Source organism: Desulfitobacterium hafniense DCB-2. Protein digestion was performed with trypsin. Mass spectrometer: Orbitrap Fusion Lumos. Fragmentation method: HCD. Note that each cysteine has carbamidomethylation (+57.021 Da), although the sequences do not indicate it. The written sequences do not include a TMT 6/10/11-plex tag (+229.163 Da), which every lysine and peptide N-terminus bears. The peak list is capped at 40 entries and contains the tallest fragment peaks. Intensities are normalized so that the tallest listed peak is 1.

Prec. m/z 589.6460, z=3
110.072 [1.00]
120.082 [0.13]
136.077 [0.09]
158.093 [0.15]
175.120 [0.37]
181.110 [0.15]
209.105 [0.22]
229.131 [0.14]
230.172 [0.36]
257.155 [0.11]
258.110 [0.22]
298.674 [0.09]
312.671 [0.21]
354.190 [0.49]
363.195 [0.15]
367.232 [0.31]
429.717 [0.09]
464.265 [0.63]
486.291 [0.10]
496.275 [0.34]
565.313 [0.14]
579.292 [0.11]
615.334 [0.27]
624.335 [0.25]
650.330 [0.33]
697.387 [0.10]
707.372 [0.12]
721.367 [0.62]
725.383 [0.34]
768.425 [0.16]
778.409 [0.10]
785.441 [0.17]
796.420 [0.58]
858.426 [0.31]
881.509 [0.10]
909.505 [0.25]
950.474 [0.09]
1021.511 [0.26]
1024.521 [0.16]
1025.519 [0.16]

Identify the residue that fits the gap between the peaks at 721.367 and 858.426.
For a gap of 137.059, the match is histidine (H), with residue mass 137.059.

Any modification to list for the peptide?
Nope.

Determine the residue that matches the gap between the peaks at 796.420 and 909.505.
The distance between the peaks is 113.085, which fits the residue mass of leucine or isoleucine (L/I), 113.084.

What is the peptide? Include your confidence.
HEQTAIHAADAFAR
Match probability: 99%

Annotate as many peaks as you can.
110.07: imm(H)
120.08: imm(F)
158.09: y1-NH3
175.12: y1
181.11: int. HA-CO
209.11: int. HA
229.13: y2-NH3
230.17: cleaved tag
258.11: int. EQ
312.67: b3++
354.19: b4-H2O++
363.20: b4++
367.23: b1
429.72: y8++
464.27: y4
496.28: b2
579.29: y5
624.34: b3
650.33: y6
697.39: a4
707.37: b4-H2O
721.37: y7
725.38: b4
768.43: a5
778.41: b5-H2O
796.42: b5
858.43: y8
881.51: a6
909.51: b6
1025.52: y10-NH3